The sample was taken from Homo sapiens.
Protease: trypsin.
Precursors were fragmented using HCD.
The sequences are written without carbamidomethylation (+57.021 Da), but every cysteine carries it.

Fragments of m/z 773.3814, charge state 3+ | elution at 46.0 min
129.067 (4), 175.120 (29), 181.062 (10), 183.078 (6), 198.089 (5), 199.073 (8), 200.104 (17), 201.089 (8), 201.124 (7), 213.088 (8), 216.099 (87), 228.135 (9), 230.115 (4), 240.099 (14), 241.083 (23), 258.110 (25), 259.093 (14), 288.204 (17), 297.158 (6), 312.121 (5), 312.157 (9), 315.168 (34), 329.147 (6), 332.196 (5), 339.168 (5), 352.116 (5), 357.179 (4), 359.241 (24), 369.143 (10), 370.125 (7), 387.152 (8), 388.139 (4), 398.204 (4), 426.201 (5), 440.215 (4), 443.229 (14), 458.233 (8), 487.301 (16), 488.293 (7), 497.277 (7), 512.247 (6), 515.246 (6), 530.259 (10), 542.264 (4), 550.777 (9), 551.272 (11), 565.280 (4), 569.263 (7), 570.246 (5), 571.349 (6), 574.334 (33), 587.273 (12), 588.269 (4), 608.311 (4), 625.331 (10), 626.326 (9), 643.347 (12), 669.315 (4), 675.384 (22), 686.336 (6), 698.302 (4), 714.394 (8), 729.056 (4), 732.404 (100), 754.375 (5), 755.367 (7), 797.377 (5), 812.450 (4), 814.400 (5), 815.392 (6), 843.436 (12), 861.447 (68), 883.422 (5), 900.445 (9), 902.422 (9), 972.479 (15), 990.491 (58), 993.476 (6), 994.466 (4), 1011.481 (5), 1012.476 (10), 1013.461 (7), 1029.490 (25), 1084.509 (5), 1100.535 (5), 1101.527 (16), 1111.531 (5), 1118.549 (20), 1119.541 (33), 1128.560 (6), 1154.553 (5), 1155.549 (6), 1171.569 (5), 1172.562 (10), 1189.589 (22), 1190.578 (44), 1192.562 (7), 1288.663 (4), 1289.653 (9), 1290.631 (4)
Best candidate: SQVQSLEQEVAQEEGTSQALR as its M+1 isotope
Chance of being right: 60%
Could also be: SQVQSLEQEVAQ(+0.98)EEGTSQALR - 25%
From protein: Centrosomal protein of 85 kDa (CEP85, Q6P2H3) | Position in protein: 595-615 | Species: Homo sapiens | Measured neutral mass: 2317.122 Da (M+1 peak)
Matched peaks, taking the likeliest candidate: y1 (175.12) | b2-H2O (198.09) | b2-NH3 (199.07) | internal AQ (200.10) | internal SL (201.12) | b2 (216.10) | internal QV (228.14) | internal EQ-CO (230.12) | internal EQ-H2O (240.10) | internal EE-H2O (241.08) | internal EQ (258.11) | internal EE (259.09) | y2 (288.20) | b3-H2O (297.16) | b3 (315.17) | internal AQE (329.15) | internal QEV-H2O (339.17) | internal QEV (357.18) | y3 (359.24) | internal EQE-H2O (369.14) | internal EQE (387.15) | b4-NH3 (426.20) | b4 (443.23) | y4 (487.30) | b5-H2O (512.25) | b5 (530.26) | y10-H2O++ (550.78) | y5 (574.33) | b6-H2O (625.33) | b6 (643.35) | y6 (675.38) | y7-H2O (714.39) | y7 (732.40) | b7-H2O (754.38) | b7-NH3 (755.37) | y8-H2O (843.44) | y8 (861.45) | b8-NH3 (883.42) | b8 (900.45) | y9-H2O (972.48) | y9 (990.49) | y18-NH3++ (993.48) | b9-H2O (1011.48) | b9-H2O 13C (1012.48) | b9 (1029.49) | y10-H2O (1100.54) | y10-NH3 (1101.53) | b10-NH3 (1111.53) | y10 (1118.55) | b10 (1128.56) | y11-H2O (1171.57) | y11-NH3 (1172.56) | y11 (1189.59) | y12 (1288.66)